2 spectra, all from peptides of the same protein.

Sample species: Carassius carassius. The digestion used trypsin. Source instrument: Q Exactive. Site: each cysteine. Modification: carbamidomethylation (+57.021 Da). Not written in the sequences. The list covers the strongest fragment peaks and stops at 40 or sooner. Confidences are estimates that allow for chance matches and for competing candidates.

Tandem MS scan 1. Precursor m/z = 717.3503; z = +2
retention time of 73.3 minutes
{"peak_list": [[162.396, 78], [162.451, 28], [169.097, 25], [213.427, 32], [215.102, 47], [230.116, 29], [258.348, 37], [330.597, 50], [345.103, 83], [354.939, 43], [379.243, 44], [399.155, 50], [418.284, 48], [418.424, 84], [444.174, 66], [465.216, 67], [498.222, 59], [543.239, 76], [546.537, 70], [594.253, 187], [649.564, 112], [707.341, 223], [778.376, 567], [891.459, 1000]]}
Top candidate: VDDNVLALECTGK
Probability correct: 99%
Peak assignments:
b2 215.102
DDN internal 345.103
b4 444.174
y4 465.216
b5 543.239
y5 594.253
y6 707.341
y7 778.376
y8 891.459

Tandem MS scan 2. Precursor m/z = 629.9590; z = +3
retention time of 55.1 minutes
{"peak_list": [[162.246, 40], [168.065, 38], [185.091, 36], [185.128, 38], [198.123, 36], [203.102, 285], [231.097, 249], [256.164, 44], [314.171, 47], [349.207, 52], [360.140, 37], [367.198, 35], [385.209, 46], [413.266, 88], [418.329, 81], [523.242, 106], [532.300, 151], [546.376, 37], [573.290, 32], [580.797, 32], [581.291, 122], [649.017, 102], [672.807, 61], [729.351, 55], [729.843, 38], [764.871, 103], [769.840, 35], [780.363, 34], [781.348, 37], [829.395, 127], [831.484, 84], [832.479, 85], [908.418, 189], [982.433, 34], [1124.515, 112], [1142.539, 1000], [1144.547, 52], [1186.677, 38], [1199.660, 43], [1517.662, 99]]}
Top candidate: TEEALAMPHSEDLDTTK
Probability correct: 99%
Peak assignments:
AL internal 185.128
a2 203.102
b2 231.097
ALA internal 256.164
EAL internal 314.171
y3 349.207
b3 360.140
EALA internal 385.209
y9(2+) 523.242
y12(2+) 672.807
y13(2+) 729.351
y14(2+) 764.871
y15(2+) 829.395
y8 908.418
y10-H2O 1124.515
y10 1142.539

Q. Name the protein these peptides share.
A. Microtubule-associated protein 1B-like isoform X1 (LOC113066880, A0A6P6ME03, Carassius auratus).